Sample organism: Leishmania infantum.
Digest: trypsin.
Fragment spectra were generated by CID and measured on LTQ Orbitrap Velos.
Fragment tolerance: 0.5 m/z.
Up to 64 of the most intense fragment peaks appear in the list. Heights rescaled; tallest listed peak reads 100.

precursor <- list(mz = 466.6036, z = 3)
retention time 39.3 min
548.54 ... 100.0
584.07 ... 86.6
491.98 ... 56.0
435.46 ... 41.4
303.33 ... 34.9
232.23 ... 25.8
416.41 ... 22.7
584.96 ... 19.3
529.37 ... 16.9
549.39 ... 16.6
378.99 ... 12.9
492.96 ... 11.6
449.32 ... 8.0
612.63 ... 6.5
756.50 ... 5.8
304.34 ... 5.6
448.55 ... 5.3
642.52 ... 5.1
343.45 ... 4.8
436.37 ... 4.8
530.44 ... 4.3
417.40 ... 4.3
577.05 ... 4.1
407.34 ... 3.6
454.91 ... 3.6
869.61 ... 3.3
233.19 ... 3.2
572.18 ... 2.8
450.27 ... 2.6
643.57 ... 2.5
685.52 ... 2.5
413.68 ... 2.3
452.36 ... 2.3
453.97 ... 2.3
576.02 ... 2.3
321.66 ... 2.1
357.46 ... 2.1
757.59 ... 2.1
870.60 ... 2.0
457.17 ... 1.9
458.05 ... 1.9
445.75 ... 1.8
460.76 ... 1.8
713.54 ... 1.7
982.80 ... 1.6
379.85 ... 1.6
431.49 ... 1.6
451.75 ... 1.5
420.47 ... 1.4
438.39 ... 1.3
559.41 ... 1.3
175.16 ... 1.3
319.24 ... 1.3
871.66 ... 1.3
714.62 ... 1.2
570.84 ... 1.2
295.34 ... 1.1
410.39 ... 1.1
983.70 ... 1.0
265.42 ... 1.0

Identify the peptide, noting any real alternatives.
SC[Carbamidomethyl]APGVIAIILAGR
How sure: 99%

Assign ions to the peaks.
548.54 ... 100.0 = b11 2+
584.07 ... 86.6 = b12 2+
491.98 ... 56.0 = y10 2+ or b10 2+
435.46 ... 41.4 = b9 2+
303.33 ... 34.9 = y3
232.23 ... 25.8 = y2
416.41 ... 22.7 = y4
584.96 ... 19.3 = none
529.37 ... 16.9 = y5
549.39 ... 16.6 = none
378.99 ... 12.9 = b8 2+
492.96 ... 11.6 = none
449.32 ... 8.0 = none
612.63 ... 6.5 = b13 2+
756.50 ... 5.8 = b8
304.34 ... 5.6 = none
448.55 ... 5.3 = none
642.52 ... 5.1 = y6
343.45 ... 4.8 = b7 2+
436.37 ... 4.8 = none
530.44 ... 4.3 = y5 M+1
417.40 ... 4.3 = y4 M+1
577.05 ... 4.1 = none
407.34 ... 3.6 = none
454.91 ... 3.6 = none
869.61 ... 3.3 = b9
233.19 ... 3.2 = none
572.18 ... 2.8 = none
450.27 ... 2.6 = none
643.57 ... 2.5 = y6 M+1
685.52 ... 2.5 = b7
413.68 ... 2.3 = none
452.36 ... 2.3 = none
453.97 ... 2.3 = none
576.02 ... 2.3 = y12 2+
321.66 ... 2.1 = none
357.46 ... 2.1 = y7 2+
757.59 ... 2.1 = b8 M+1
870.60 ... 2.0 = b9 M+1
457.17 ... 1.9 = none
458.05 ... 1.9 = none
445.75 ... 1.8 = none
460.76 ... 1.8 = none
713.54 ... 1.7 = y7
982.80 ... 1.6 = none
379.85 ... 1.6 = none
431.49 ... 1.6 = none
451.75 ... 1.5 = none
420.47 ... 1.4 = none
438.39 ... 1.3 = none
559.41 ... 1.3 = none
175.16 ... 1.3 = none
319.24 ... 1.3 = none
871.66 ... 1.3 = none
714.62 ... 1.2 = none
570.84 ... 1.2 = none
295.34 ... 1.1 = none
410.39 ... 1.1 = none
983.70 ... 1.0 = none
265.42 ... 1.0 = none

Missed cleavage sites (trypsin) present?
No missed cleavages.

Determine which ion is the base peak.
m/z 548.54: b11 2+, the first 11 residues (SCAPGVIAIIL), charge 2+.

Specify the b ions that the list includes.
b7, b8, b9, b11, b12 and b13.

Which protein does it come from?
60S ribosomal protein L6 (LINF_150018200, A0A6L0WWK5), residues 32 to 45.